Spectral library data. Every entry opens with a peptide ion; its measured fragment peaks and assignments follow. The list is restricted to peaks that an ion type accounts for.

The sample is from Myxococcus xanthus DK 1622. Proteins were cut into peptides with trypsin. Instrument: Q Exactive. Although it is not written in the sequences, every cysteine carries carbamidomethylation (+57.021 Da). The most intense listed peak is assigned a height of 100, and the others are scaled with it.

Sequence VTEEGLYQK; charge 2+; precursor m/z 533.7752
173.129  100 a2
136.076  56 imm. Y
201.123  51 b2
86.097  49 imm. L/I
129.102  44 y1-H2O
866.425  40 y7
438.235  38 y3
183.113  38 b2-H2O
608.341  34 y5
147.113  33 y1
967.472  32 y8
737.382  31 y6
258.145  29 y2-NH3
84.081  26 imm. K-NH3
231.098  24 int. TE
292.129  24 int. YQ
203.103  24 int. TE-CO
102.055  23 imm. E
275.170  23 y2
257.161  18 y2-H2O
74.061  17 imm. T
130.087  17 y1-NH3
84.045  17 imm. E-H2O
101.072  16 imm. Q
213.087  14 int. TE-H2O
Probability: 99%

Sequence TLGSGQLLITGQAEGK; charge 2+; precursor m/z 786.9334
187.144  100 a2
690.342  73 y7
803.425  64 y8
916.510  58 y9
215.139  39 b2
589.294  34 y6
1029.595  33 y10
1358.729  30 y14
204.134  22 y2
214.155  16 int. QL-CO
404.214  16 y4
1214.675  15 y12
639.346  15 b7-H2O
272.160  12 b3
526.265  12 b6-H2O
398.204  11 b5-H2O
333.177  11 y3
752.431  10 b8-H2O
330.141  9 int. GSGQ
242.150  9 int. QL
186.088  8 int. GQ
315.166  8 y3-H2O
657.356  8 b7
770.441  7 b8
145.061  7 int. GS
341.182  7 b4-H2O
1157.655  7 y11
273.119  6 int. SGQ
129.103  6 y1-H2O
1301.706  6 y13
197.129  6 b2-H2O
544.277  6 b6
147.113  6 y1
Probability: 99%

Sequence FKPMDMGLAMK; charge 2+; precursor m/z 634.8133
129.102  100 y1-H2O
993.458  29 y9
120.081  16 imm. F
276.170  11 b2
147.113  7 y1
497.230  7 y9 2+
896.405  6 y8
765.361  6 y7
130.086  5 y1-NH3
344.127  5 int. PMD
349.191  5 y3
104.053  4 imm. M
650.337  4 y6
645.276  2 int. PMDMGL
242.151  2 int. GLA
Probability: 99%